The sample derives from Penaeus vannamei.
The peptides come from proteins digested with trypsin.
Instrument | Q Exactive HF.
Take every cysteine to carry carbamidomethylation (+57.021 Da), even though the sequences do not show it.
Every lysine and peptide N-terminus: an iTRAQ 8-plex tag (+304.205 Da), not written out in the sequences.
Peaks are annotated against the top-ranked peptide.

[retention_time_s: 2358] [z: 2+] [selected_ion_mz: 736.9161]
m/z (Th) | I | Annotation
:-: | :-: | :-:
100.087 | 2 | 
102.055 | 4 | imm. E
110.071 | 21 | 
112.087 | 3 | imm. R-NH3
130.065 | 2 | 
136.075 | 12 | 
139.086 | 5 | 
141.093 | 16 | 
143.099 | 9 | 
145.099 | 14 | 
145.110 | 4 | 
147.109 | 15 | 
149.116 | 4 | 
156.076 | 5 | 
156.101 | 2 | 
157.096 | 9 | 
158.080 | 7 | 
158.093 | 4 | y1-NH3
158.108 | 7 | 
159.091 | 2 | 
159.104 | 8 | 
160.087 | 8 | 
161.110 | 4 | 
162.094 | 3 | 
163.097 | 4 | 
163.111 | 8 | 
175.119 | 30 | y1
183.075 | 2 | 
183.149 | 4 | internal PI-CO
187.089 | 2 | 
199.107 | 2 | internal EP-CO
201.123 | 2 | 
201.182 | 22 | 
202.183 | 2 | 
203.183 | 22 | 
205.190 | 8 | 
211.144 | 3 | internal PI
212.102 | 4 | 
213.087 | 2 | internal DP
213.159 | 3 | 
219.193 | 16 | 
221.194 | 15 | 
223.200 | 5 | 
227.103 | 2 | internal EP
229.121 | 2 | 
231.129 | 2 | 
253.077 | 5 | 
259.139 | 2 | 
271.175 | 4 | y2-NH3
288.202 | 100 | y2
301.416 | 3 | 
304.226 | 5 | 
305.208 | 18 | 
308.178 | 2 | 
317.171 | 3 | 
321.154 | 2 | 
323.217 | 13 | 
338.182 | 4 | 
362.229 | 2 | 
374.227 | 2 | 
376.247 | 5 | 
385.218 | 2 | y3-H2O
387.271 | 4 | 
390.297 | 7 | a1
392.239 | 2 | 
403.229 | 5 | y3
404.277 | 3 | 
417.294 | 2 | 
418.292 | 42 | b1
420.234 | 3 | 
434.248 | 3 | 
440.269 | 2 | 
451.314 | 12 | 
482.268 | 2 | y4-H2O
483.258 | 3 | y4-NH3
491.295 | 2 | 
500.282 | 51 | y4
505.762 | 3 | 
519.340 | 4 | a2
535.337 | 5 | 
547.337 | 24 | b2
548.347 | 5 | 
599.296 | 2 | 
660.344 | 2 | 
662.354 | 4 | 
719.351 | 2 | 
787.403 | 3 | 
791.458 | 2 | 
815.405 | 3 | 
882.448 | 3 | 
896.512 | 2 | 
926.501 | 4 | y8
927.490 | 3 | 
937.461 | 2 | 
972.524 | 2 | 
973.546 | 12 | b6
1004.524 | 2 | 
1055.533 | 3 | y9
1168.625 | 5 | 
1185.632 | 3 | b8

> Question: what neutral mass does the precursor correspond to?
Taking the proton mass 1.00728 off the m/z and then multiplying by 2 gives 1471.818 Da.

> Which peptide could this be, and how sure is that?
1. IEPITDPN[+0.9840]LR (99%)